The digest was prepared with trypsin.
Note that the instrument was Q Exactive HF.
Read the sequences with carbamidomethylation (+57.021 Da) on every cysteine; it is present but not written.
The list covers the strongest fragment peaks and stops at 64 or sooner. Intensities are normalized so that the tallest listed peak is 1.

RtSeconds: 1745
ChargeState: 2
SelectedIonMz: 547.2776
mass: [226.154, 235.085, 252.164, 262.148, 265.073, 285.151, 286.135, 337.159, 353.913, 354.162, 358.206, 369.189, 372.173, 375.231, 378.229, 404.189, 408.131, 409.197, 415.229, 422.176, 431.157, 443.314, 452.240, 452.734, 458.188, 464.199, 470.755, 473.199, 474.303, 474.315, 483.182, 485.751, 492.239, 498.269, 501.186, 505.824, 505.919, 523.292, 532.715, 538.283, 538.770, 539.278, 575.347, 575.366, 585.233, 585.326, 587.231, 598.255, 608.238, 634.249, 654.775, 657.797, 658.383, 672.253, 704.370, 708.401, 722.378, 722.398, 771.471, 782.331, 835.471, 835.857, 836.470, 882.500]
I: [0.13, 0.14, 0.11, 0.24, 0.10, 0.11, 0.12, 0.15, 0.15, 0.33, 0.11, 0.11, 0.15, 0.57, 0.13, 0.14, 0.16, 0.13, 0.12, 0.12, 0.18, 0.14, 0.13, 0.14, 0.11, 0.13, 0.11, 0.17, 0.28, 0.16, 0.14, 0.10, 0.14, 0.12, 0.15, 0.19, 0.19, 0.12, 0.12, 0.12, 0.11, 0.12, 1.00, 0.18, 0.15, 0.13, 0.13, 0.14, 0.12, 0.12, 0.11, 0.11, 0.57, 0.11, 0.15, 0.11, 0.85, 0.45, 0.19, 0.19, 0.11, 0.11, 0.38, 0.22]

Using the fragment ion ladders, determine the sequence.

At charge 2+, a precursor m/z of 547.2776 gives a neutral mass of 1092.541 Da.

y series read C-terminus first; origin at water plus a proton (19.018):
y2 262.148: +243.130 = perhaps D + K, or R + S (order unknown)
y3 375.231: +113.083 = L/I
y4 474.303: +99.072 = V
y5 575.347: +101.044 = T
y6 722.378: +147.031 = M(+15.99)
y7 835.471: +113.093 = L/I
What is left from the last y ion to MH+: 258.08 = maybe E + E

What the steps support is [258.08 Da]LM[+15.9949]TVL[243.130 Da]; they leave the rest open. Any L could be I.

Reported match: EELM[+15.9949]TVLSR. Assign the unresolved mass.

258.08 = EE (calculated 258.085)
243.130 = SR (calculated 243.133)
The whole peptide comes to 1092.549 Da, against 1092.541 measured.

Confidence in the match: near certain
Assignments:
575.347 → y5
722.378 → y6
658.383 → y6-CH4SO
375.231 → y3
354.162 → b3-H2O
474.303 → y4
262.148 → y2
704.370 → y6-H2O
372.173 → b3
538.770 → precursor-NH3 2+
358.206 → y3-NH3
835.471 → y7